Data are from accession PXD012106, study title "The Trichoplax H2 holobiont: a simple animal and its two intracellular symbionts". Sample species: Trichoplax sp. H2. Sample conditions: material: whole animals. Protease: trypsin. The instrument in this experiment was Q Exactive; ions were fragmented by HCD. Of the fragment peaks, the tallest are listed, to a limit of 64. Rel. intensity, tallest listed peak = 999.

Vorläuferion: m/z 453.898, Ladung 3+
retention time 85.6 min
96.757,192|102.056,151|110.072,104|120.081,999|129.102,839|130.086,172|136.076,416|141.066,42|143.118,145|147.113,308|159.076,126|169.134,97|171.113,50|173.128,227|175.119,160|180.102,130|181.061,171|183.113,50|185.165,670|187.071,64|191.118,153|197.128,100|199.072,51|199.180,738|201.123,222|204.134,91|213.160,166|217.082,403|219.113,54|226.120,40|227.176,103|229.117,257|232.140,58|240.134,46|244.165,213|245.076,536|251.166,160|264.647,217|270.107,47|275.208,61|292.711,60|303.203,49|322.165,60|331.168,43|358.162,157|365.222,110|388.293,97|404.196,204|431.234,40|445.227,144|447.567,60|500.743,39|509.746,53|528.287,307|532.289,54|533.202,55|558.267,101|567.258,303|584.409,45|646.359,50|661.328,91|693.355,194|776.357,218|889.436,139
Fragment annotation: {"y1": 147.113, "y2": 244.165, "y3": 404.196, "y4": 532.289, "y5": 661.328, "y5++": 331.168, "y6": 776.357, "y7": 889.436, "y7++": 445.227, "y8++": 509.746, "y9++": 567.258, "b2": 227.176, "y1-H2O": 129.102, "y1-NH3": 130.086, "y5-H2O++": 322.165, "y8-H2O++": 500.743, "a2": 199.180, "internal IDE": 358.162, "internal DEKC(cam)": 533.202, "Imm-E": 102.056}
Peptide matches:
1. LIDEIDEKC(cam)PK, 80%
2. LLDEIDEKC(cam)PK, 15%
I/L variants: identical fragment masses.
Precursor neutral mass: 1358.672 Da